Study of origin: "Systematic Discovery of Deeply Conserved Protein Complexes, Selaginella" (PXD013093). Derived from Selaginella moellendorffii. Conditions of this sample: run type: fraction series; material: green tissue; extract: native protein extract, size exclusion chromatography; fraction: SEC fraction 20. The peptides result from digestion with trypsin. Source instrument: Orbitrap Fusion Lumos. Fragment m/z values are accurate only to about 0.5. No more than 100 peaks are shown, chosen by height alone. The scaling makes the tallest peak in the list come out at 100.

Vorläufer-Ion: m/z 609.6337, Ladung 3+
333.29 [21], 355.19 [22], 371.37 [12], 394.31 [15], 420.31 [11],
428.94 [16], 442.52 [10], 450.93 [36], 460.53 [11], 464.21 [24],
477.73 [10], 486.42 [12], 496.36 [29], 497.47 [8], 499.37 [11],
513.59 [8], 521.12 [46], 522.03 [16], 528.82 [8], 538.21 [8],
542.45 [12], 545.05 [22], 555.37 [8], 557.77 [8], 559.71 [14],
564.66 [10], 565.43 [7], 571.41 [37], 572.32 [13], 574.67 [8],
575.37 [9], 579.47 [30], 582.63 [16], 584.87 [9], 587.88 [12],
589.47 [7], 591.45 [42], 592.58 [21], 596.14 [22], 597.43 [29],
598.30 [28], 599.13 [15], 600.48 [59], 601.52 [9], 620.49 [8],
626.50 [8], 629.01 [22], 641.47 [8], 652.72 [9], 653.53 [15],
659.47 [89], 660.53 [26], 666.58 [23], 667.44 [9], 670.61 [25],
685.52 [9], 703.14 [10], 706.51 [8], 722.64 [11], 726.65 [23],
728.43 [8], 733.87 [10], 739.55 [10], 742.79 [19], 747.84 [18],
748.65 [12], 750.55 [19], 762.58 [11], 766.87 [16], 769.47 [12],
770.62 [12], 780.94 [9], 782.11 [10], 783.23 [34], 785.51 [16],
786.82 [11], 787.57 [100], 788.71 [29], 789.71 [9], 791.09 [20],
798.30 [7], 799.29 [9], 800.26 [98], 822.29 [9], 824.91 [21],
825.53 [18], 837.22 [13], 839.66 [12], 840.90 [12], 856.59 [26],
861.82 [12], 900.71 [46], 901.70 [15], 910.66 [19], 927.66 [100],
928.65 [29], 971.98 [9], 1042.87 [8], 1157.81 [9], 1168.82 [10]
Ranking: {"DLDNLVDAALQYYGEK": "99%"}
Modifications: none; Chemical formula: C81H123N19O29; Calculated monoisotopic mass: 1825.8734 Da; Error: +3.2 ppm; Explained intensity: 50%; Cleavages seen: 12 of 15; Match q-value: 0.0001; Order not shown by the fragments: D1-L2, G14-K16
What each peak is: 333.29 = y3 +GEK, 496.36 = y4 +Y, 659.47 = y5 +Y, 787.57 = y6 +Q, 900.71 = y7 +L, 450.93 = y7^2+, 486.42 = y8^2+ +A, 1042.87 = y9 +A, 1157.81 = y10 +D, 579.47 = y10^2+, 629.01 = y11^2+ +V, 685.52 = y12^2+ +L, 742.79 = y13^2+ +N, 800.26 = y14^2+ +D, 571.41 = b5, 670.61 = b6 +V, 785.51 = b7 +D, 428.94 = b8^2+ +A, 927.66 = b9 +A, 521.12 = b10^2+ +L, 1168.82 = b11 +Q, 666.58 = b12^2+ +Y, 641.47 = y5-H2O, 653.53 = b6-NH3, 856.59 = b8 or y15^2+, 497.47 = y4 iso1, 572.32 = b5 iso1, 660.53 = y5 iso1, 788.71 = y6 iso1, 901.70 = y7 iso1, 928.65 = b9 iso1